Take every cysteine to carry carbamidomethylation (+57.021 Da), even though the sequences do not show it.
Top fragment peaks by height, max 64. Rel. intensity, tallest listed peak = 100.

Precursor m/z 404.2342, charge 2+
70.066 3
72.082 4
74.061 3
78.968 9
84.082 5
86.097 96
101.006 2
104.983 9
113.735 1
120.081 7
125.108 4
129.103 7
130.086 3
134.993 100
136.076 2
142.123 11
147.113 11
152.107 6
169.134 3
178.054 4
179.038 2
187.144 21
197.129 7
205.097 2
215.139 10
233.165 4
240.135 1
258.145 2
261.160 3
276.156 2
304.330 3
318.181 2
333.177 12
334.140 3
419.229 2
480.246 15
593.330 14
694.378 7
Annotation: y1 +K 147.113; y2 +E 276.156; y3 +G 333.177; y4 +F 480.246; y5 +L 593.330; y6 +T 694.378; b2 +LT 215.139; y1-H2O 129.103; y1-NH3 130.086; y2-H2O 258.145; b2-H2O 197.129; a2 187.144; int FG 205.097; int LF-CO 233.165; int LF 261.160; int LFG 318.181; int FGE 334.140; int TLFG 419.229; imm. T 74.061; imm. K-NH3 84.082; imm. L/I 86.097; imm. F 120.081
ID: LTLFGEK [99%]
Modified residues: none
Calculated monoisotopic mass: 806.4538 Da
Error: +0.1 ppm
Share of listed intensity explained: 59%
Backbone bonds with an ion: 6 of 6
Observed mass: 806.454 Da
Stretches of unproven order: none

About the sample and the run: Enzyme: trypsin. For these measurements the instrument was Q Exactive.